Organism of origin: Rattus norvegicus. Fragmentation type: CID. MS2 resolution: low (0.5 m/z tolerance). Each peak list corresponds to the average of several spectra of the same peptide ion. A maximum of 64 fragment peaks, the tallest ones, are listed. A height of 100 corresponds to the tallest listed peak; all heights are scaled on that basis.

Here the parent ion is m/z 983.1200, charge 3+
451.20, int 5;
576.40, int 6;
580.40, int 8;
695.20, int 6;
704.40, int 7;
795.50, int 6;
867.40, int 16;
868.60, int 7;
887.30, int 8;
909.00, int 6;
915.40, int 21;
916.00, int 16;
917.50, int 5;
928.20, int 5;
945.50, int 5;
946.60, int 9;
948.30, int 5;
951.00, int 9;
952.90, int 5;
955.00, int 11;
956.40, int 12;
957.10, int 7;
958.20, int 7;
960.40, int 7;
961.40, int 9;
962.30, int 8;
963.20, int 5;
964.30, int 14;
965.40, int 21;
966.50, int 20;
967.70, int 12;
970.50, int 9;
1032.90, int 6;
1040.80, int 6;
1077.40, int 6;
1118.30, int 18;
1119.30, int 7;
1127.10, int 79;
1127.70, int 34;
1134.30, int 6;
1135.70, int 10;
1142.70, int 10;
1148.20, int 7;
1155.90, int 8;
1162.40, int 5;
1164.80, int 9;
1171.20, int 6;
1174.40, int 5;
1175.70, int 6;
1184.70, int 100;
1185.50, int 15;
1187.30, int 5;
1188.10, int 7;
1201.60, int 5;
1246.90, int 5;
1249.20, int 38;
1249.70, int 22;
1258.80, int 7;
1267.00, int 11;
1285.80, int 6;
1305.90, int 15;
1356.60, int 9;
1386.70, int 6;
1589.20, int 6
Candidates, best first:
#1 Q[Gln->pyro-Glu]LIIEDPYYGNDSDFEVVYQQC[Carbamidomethyl]LR, very likely
Mods: cyclisation to pyroglutamate on Q1 and carbamidomethylation on C22
Elemental formula: C132H191N31O44S
Monoisotopic mass: 2946.3382 Da
Share of listed intensity explained: 43%
Cleavages seen: 7 of 23
Protein: Low molecular weight phosphotyrosine protein phosphatase (Acp1, P41498)
Taxon: Rattus norvegicus
Explained peaks:
451.20, int 5 <b4+>;
576.40, int 6 <?>;
580.40, int 8 <b5+>;
695.20, int 6 <b6+>;
704.40, int 7 <y5+>;
795.50, int 6 <?>;
867.40, int 16 <y6+>;
868.60, int 7 <y6+ iso1>;
887.30, int 8 <?>;
909.00, int 6 <?>;
915.40, int 21 <y15++>;
916.00, int 16 <?>;
917.50, int 5 <?>;
928.20, int 5 <?>;
945.50, int 5 <?>;
946.60, int 9 <?>;
948.30, int 5 <y7-H2O+>;
951.00, int 9 <?>;
952.90, int 5 <?>;
955.00, int 11 <?>;
956.40, int 12 <?>;
957.10, int 7 <?>;
958.20, int 7 <?>;
960.40, int 7 <?>;
961.40, int 9 <?>;
962.30, int 8 <?>;
963.20, int 5 <?>;
964.30, int 14 <?>;
965.40, int 21 <?>;
966.50, int 20 <?>;
967.70, int 12 <?>;
970.50, int 9 <?>;
1032.90, int 6 <?>;
1040.80, int 6 <b18++>;
1077.40, int 6 <?>;
1118.30, int 18 <b9+>;
1119.30, int 7 <b9+ iso1>;
1127.10, int 79 <y18++>;
1127.70, int 34 <?>;
1134.30, int 6 <?>;
1135.70, int 10 <?>;
1142.70, int 10 <?>;
1148.20, int 7 <?>;
1155.90, int 8 <?>;
1162.40, int 5 <?>;
1164.80, int 9 <?>;
1171.20, int 6 <?>;
1174.40, int 5 <?>;
1175.70, int 6 <?>;
1184.70, int 100 <y19++>;
1185.50, int 15 <?>;
1187.30, int 5 <?>;
1188.10, int 7 <?>;
1201.60, int 5 <?>;
1246.90, int 5 <?>;
1249.20, int 38 <y20++>;
1249.70, int 22 <?>;
1258.80, int 7 <?>;
1267.00, int 11 <?>;
1285.80, int 6 <?>;
1305.90, int 15 <y21++>;
1356.60, int 9 <?>;
1386.70, int 6 <?>;
1589.20, int 6 <?>